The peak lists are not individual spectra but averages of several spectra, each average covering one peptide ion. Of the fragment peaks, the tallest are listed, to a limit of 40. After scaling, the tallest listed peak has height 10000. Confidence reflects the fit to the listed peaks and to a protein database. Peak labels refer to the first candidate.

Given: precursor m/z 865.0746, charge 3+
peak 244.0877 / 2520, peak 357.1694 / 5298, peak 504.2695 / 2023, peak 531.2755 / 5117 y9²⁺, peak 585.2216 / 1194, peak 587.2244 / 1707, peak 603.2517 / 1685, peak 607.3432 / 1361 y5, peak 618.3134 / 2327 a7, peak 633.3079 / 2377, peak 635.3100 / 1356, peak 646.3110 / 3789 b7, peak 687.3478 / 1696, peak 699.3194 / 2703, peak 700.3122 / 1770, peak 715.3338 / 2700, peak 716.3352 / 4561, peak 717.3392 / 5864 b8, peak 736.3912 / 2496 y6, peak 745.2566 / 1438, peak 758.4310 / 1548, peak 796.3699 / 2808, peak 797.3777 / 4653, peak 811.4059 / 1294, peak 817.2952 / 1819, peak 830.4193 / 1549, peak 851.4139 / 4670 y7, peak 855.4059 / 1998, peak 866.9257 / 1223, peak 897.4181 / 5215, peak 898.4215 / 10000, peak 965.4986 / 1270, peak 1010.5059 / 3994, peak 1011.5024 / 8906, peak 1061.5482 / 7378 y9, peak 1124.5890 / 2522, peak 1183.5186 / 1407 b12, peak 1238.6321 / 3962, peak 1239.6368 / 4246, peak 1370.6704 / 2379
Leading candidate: SSGGPFIATSYDYDAPIDEYGLVR (90%)
Modified residues: none; Monoisotopic mass: 2592.2020 Da; Intensity explained: 27%

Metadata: The material is from Zea mays. How were the ions fragmented? By CID.